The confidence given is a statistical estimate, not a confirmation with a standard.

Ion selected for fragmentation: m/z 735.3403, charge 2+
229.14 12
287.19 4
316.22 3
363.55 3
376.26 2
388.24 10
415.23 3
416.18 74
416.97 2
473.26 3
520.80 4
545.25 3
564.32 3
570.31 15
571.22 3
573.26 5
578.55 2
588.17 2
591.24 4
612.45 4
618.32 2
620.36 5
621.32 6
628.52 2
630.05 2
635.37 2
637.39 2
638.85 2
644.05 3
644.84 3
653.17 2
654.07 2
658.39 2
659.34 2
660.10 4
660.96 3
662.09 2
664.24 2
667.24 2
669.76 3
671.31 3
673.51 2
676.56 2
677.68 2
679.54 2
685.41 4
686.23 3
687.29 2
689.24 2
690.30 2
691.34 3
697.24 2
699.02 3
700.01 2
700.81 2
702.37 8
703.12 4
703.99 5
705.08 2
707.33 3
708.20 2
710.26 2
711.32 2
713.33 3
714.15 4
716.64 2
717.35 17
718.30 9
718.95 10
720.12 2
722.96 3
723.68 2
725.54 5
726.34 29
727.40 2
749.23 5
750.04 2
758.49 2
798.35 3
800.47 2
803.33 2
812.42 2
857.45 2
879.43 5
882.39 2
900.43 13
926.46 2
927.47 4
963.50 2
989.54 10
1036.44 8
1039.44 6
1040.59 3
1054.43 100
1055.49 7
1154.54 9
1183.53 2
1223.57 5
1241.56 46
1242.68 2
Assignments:
229.14	y2 +PL
316.22	y3 +S
591.24	y5 +C(cam)D
900.43	y8 +PPD
1054.43	y10 +PG
1183.53	y11 +E
287.19	b1 +(tmt)-G
416.18	b2 +E
570.31	b4 +PG
879.43	b7 +PPD
1039.44	b8 +C(cam)
1154.54	b9 +D
1241.56	b10 +S
573.26	y5-H2O
1036.44	y10-H2O
1223.57	b10-H2O
388.24	a2
726.34	precursor-H2O²⁺
571.22	b4 13C
1040.59	b8 13C
1055.49	y10 13C
1242.68	b10 13C
Peptide call: (tmt)-GEPGPPDC(cam)DSPL
Chance of being right: 99%
Not ruled out: n/a
Mods: a TMT 6/10/11-plex tag on the N-terminus and carbamidomethylation on C8
Elemental formula: C59[13C]4H97N14[15N]O23S
Precursor mass error: -3.2 ppm
Intensity explained: 60%
From protein: Ribosome-binding protein 1 (Rrbp1, F1M853)
Protein positions: 685-696
Taxon: Rattus norvegicus
Termini: one end was not made by the enzyme
Residues whose order the peaks leave open: P3-G4, P5-D7, P11-L12

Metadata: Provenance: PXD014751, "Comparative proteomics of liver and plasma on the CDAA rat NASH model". Sample organism: Rattus norvegicus. Recorded for this sample: strain: Han Wistar (RjHan:WI); time: 12 weeks on diet; diet: CDAA and CSAA animals mixed in one TMT plex. Proteins were subjected to digestion with trypsin. The instrument was Orbitrap Fusion Lumos, and the fragmentation method was CID. Low-resolution MS/MS; allow 0.5 m/z on fragment masses.